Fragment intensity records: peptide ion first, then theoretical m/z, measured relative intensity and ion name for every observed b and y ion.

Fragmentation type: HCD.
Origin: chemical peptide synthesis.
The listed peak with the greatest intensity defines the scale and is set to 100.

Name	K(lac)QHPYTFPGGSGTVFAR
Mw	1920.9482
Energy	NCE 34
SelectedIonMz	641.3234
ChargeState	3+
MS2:
> [175.119, 35] (y1)
> [246.156, 4] (y2)
> [329.182, 8] (b2)
> [393.224, 11] (y3)
> [414.206, 3] (b6 2+)
> [466.241, 54] (b3)
> [474.749, 65] (y10 2+)
> [492.293, 12] (y4)
> [548.283, 3] (y11 2+)
> [593.341, 11] (y5)
> [650.362, 24] (y6)
> [726.357, 9] (b5)
> [737.394, 18] (y7)
> [794.416, 39] (y8)
> [827.405, 20] (b6)
> [851.437, 100] (y9)
> [874.426, 4] (b16 2+)
> [948.490, 81] (y10)
> [974.473, 35] (b7)
> [1128.547, 4] (b9)
> [1185.569, 3] (b10)
$$$$

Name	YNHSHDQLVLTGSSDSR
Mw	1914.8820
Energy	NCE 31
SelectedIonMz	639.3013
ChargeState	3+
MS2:
> [175.119, 7] (y1)
> [208.090, 1] (b3 2+)
> [262.151, 44] (y2)
> [276.125, 1] (y5 2+)
> [278.114, 3] (b2)
> [355.159, 2] (y7 2+)
> [377.178, 7] (y3)
> [377.649, 6] (b6 2+)
> [411.701, 1] (y8 2+)
> [415.172, 3] (b3)
> [441.678, 84] (b7 2+)
> [461.235, 1] (y9 2+)
> [464.210, 5] (y4)
> [498.220, 100] (b8 2+)
> [502.204, 3] (b4)
> [547.754, 34] (b9 2+)
> [551.242, 15] (y5)
> [604.296, 5] (b10 2+)
> [608.263, 57] (y6)
> [654.820, 4] (b11 2+)
> [709.311, 85] (y7)
> [726.847, 1] (b13 2+)
> [754.290, 7] (b6)
> [770.363, 1] (b14 2+)
> [819.895, 6] (y15 2+)
> [822.395, 79] (y8)
> [827.876, 1] (b15 2+)
> [882.349, 16] (b7)
> [921.464, 18] (y9)
> [995.433, 21] (b8)
> [1034.548, 5] (y10)
> [1094.501, 18] (b9)
> [1207.585, 1] (b10)
$$$$

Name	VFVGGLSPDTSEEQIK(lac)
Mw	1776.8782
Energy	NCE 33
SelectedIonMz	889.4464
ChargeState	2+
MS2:
> [247.144, 85] (b2)
> [346.213, 4] (b3)
> [403.234, 2] (b4)
> [460.255, 5] (b5)
> [559.764, 11] (y9 2+)
> [573.340, 3] (b6)
> [589.319, 9] (y4)
> [603.280, 3] (y10 2+)
> [660.372, 3] (b7)
> [718.362, 8] (y5)
> [805.394, 16] (y6)
> [872.451, 2] (b9)
> [906.441, 25] (y7)
> [1021.468, 11] (y8)
> [1118.521, 100] (y9)
> [1205.553, 59] (y10)
> [1318.616, 7] (b13)
> [1318.637, 7] (y11)
> [1375.659, 11] (y12)
> [1432.680, 34] (y13)
> [1531.749, 9] (y14)
$$$$

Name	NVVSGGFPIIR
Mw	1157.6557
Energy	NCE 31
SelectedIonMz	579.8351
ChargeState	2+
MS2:
> [175.119, 29] (y1)
> [214.119, 100] (b2)
> [288.203, 7] (y2)
> [313.187, 23] (b3)
> [323.208, 1] (y5 2+)
> [401.287, 1] (y3)
> [423.745, 1] (y8 2+)
> [498.340, 15] (y4)
> [514.262, 1] (b6)
> [645.408, 4] (y5)
> [702.430, 8] (y6)
> [759.451, 28] (y7)
> [846.483, 94] (y8)
> [945.552, 98] (y9)
> [1044.620, 1] (y10)
$$$$

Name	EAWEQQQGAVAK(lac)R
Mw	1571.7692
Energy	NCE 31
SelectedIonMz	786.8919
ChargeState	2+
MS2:
> [175.119, 100] (y1)
> [375.235, 23] (y2)
> [387.166, 34] (b3)
> [401.233, 11] (y7 2+)
> [446.272, 59] (y3)
> [465.262, 2] (y8 2+)
> [516.209, 2] (b4)
> [545.341, 23] (y4)
> [616.378, 19] (y5)
> [644.267, 4] (b5)
> [673.399, 96] (y6)
> [686.852, 7] (y11 2+)
> [772.326, 15] (b6)
> [801.458, 64] (y7)
> [900.385, 7] (b7)
> [929.516, 69] (y8)
> [1057.575, 47] (y9)
> [1186.617, 68] (y10)
> [1198.549, 4] (b11)
> [1372.697, 11] (y11)
$$$$

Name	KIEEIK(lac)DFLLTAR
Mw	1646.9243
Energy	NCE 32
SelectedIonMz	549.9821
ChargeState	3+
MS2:
> [175.119, 16] (y1)
> [230.648, 2] (y4 2+)
> [242.186, 4] (b2)
> [246.156, 5] (y2)
> [287.190, 2] (y5 2+)
> [347.204, 42] (y3)
> [371.229, 6] (b3)
> [407.239, 7] (b6 2+)
> [460.288, 100] (y4)
> [464.753, 6] (b7 2+)
> [500.271, 9] (b4)
> [518.295, 1] (y8 2+)
> [538.287, 2] (b8 2+)
> [573.372, 45] (y5)
> [574.837, 1] (y9 2+)
> [613.356, 16] (b5)
> [720.440, 17] (y6)
> [760.422, 1] (y12 2+)
> [813.472, 7] (b6)
> [835.467, 30] (y7)
> [928.499, 36] (b7)
> [1035.583, 3] (y8)
> [1075.567, 17] (b8)
> [1188.651, 3] (b9)
$$$$